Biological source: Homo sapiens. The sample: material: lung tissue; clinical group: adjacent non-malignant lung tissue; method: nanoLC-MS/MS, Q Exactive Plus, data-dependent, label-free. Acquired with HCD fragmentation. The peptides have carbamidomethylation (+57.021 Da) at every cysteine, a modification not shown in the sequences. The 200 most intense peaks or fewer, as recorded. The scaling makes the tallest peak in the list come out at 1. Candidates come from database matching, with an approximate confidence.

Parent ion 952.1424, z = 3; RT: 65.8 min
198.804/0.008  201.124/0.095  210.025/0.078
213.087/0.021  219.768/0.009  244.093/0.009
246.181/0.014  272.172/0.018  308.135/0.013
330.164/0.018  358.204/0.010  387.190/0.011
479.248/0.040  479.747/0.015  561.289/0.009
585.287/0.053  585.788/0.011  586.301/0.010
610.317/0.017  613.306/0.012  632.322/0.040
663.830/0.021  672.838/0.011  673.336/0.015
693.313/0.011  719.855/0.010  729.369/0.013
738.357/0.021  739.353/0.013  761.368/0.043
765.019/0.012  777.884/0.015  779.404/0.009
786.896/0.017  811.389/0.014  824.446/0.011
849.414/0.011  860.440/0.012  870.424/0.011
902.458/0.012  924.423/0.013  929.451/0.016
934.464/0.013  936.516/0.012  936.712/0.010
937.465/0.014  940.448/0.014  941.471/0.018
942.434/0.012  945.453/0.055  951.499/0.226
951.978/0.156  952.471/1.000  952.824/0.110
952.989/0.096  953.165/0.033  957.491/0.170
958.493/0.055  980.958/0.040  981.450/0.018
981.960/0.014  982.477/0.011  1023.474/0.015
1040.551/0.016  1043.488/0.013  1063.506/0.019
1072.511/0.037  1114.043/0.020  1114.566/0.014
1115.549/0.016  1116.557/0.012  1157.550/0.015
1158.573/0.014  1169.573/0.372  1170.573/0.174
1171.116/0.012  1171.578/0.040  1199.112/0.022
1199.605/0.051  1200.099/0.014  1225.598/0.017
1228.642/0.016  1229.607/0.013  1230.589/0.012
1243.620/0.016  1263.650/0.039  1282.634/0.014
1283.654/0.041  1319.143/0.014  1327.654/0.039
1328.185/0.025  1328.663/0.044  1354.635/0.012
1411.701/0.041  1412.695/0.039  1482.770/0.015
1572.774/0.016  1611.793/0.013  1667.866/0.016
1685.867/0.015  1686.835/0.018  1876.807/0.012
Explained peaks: 246.18 y2, 561.29 y5, 632.32 y6, 761.37 y7, 860.44 y8, 957.49 y9, 479.25 y9 2+, 1072.51 y10, 1169.57 y11, 585.29 y11 2+, 1282.63 y12, 1411.70 y13, 1611.79 y15, 1114.04 y20 2+, 1199.11 y22 2+, 1327.65 y25 2+, 201.12 b2, 330.16 b3, 387.19 b4, 729.37 b8, 1243.62 b12, 672.84 b13 2+, 1572.77 b15, 786.90 b15 2+, 1685.87 b16, 1354.64 b26 2+, 358.20 y3-NH3, 940.45 y9-NH3, 1319.14 y25-NH3 2+, 610.32 b7-H2O, 1225.60 b12-H2O, 613.31 b12-H2O 2+, 663.83 b13-H2O 2+, 777.88 b15-H2O 2+, 1667.87 b16-H2O, 213.09 int. PD, 479.75 y9 2+ iso1, 585.79 y11 2+ iso1, 673.34 b13 2+ iso1, 958.49 y9 iso1, 1170.57 y11 iso1, 1171.58 y11 iso2, 1199.61 y22 2+ iso1, 1200.10 y22 2+ iso2, 1412.70 y13 iso1
Peptide matches: {"TVEGAGLTEEQKTVEIPDPVEAGEEVK": 0.99}
Calculated mass: 2853.4131 Da
Backbone bonds with an ion: 19 of 26
Source protein: Protein-glutamine gamma-glutamyltransferase 2 (TGM2, P21980)
Taxon: Homo sapiens
Measured neutral mass: 2853.405 Da